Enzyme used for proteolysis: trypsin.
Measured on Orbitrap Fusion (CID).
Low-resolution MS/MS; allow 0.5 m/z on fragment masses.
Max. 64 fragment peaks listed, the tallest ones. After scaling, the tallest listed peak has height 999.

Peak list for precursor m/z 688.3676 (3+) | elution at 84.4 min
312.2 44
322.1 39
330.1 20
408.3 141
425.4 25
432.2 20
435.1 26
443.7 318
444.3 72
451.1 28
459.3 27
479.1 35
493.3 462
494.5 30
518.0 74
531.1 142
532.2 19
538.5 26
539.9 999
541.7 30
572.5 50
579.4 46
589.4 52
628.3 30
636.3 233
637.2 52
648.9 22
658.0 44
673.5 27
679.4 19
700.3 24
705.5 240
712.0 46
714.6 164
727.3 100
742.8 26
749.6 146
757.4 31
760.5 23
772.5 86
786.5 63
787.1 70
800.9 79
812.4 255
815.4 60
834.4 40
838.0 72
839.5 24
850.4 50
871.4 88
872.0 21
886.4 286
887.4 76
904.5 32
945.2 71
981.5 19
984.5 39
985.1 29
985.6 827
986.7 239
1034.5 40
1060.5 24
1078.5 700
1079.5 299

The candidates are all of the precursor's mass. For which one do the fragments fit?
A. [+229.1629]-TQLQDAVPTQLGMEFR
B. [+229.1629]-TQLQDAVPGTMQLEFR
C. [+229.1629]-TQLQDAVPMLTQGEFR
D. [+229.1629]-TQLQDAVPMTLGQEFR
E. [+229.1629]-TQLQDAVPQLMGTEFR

Option D.

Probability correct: 99%
Matched peaks:
322.1	y2 +FR
451.1	y3 +E
636.3	y5 +GQ
850.4	y7 +TL
981.5	y8 +M
1078.5	y9 +P
539.9	y9²⁺
589.4	y10²⁺ +V
459.3	b2 +[+229.1629]-TQ
572.5	b3 +L
700.3	b4 +Q
815.4	b5 +D
408.3	b5²⁺
886.4	b6 +A
443.7	b6²⁺
985.6	b7 +V
493.3	b7²⁺
658.0	b10²⁺ +PMT
714.6	b11²⁺ +L
871.4	b14²⁺ +GQE
1060.5	y9-H2O
705.5	b11-H2O²⁺
637.2	y5 iso1
887.4	b6 iso1
986.7	b7 iso1
1079.5	y9 iso1